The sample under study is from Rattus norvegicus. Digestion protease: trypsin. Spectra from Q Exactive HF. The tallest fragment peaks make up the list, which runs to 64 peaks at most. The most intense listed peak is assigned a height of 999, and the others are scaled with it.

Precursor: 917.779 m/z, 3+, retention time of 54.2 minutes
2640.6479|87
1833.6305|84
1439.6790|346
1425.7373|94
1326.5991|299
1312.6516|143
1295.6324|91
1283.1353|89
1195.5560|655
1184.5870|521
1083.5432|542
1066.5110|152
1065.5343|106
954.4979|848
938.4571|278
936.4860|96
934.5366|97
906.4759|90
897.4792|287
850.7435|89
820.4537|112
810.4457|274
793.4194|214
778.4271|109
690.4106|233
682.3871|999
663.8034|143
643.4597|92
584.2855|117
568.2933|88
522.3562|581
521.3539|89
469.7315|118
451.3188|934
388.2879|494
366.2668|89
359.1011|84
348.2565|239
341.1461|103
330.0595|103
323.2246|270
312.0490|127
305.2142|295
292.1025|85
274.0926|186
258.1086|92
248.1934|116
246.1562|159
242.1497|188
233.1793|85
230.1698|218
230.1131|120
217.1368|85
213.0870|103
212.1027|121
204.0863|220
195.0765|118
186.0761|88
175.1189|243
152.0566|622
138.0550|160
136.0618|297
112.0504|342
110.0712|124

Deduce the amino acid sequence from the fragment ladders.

Precursor at m/z 917.779 and 3+, hence neutral mass 2750.315 Da.

y ions read from the C-terminal end; the starting point is water plus a proton (19.018):
y1 451.3188: +432.3010 = K(+304.21)
y2 522.3562: +71.0374 = A
y3 682.3871: +160.0309 = C(+57.02)
y4 810.4457: +128.0586 = Q
y5 897.4792: +87.0335 = S
y6 954.4979: +57.0187 = G
y7 1083.5432: +129.0453 = E
y8 1184.5870: +101.0438 = T
y9 1312.6516: +128.0646 = Q
y10 1425.7373: +113.0857 = L/I
Last y ion to whole peptide (MH+): 1325.59 = a gap (residues unknown)

The b series is read from the N-terminus and starts from a proton (1.007):
b 938.4571: +937.4498 = a gap (residues unknown)
b 1066.5110: +128.0539 = Q
b 1195.5560: +129.0450 = E
b 1326.5991: +131.0431 = M
b 1439.6790: +113.0799 = L/I

Sequence with mass gaps: [937.4498 Da]QEMLQTEGSQC[+57.0215]AK[+304.2071]. Leu and Ile weigh the same, so both are written L.

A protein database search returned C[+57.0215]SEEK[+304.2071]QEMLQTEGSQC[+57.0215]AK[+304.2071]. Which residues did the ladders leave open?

Gap 937.4498 -> C[+57.0215]SEEK[+304.2071] (937.450)
Peptide mass: 2750.317 Da (calculated).

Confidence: confident, 99%
Annotation: y(3) (682.3871) | y(1) (451.3188) | y(6) (954.4979) | b(7) (1195.5560) | y(2) (522.3562) | y(7) (1083.5432) | y(8) (1184.5870) | b(9) (1439.6790) | b(8) (1326.5991) | cleaved tag (305.2142) | y(5) (897.4792) | b(5) (938.4571) | y(4) (810.4457) | internal EK[+304.2071]Q (690.4106) | y(4)-NH3 (793.4194) | internal LQ (242.1497) | b(6) (1066.5110) | y(9) (1312.6516) | b(8)++ (663.8034) | internal QT-H2O (212.1027) | internal QT (230.1131) | b(5)++ (469.7315) | y(8)-NH3++ (584.2855) | internal SEEK[+304.2071] (778.4271) | y(7)-H2O (1065.5343) | y(6)-H2O (936.4860) | y(10) (1425.7373) | internal QE (258.1086) | y(9)-NH3 (1295.6324) | b(3)-H2O (359.1011)